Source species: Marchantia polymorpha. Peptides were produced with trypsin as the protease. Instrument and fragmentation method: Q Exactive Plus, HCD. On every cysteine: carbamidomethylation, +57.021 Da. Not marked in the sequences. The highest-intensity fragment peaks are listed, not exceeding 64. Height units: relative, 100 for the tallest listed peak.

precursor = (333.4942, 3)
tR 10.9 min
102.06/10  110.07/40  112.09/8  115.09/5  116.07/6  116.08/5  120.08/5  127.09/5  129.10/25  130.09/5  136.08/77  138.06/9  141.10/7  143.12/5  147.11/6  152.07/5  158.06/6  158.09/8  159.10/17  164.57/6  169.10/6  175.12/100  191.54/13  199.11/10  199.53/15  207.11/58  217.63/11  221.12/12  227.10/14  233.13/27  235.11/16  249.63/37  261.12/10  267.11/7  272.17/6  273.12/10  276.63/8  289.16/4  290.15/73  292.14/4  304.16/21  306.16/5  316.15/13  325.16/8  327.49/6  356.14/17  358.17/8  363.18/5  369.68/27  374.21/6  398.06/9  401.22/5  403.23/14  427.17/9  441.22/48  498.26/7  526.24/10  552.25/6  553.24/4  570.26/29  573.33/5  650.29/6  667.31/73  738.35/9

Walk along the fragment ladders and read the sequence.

A precursor at m/z 333.4942 with charge 3+ means a neutral mass of 997.461 Da.

The y-ion series, read from the C-terminus, with a start of 19.018 (water plus a proton):
y1 175.12: +156.10 = R
y2 304.16: +129.04 = E
y3 441.22: +137.06 = H
y4 570.26: +129.04 = E
y5 667.31: +97.05 = P
y6 738.35: +71.04 = A
The gap from the last y ion to the whole peptide (MH+) is 260.12, which corresponds to perhaps L/I + M(+15.99), or P + Y (order unknown)

These singly charged ions give only part of the sequence: [260.12]APEHER.

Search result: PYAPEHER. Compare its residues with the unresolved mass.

260.12: PY, 260.116 by calculation
The whole peptide comes to 997.462 Da, against 997.461 measured.

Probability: 99%
Fragment annotation:
y_1	175.12
y_2	304.16
y_3	441.22
y_3(2+)	221.12
y_4	570.26
y_5	667.31
y_6	738.35
y_6(2+)	369.68
b_2	261.12
y_1-NH3	158.09
y_4-H2O	552.25
y_4-H2O(2+)	276.63
y_5-NH3	650.29
y_5-H2O(2+)	325.16
a_2	233.13
precursor-H2O(3+)	327.49
AP-CO internal	141.10
AP internal	169.10
PE-CO internal	199.11
YA-CO internal	207.11
PE internal	227.10
YA internal	235.11
EH internal	267.11
immonium E	102.06
immonium H	110.07
immonium R-NH3	112.09
immonium Y	136.08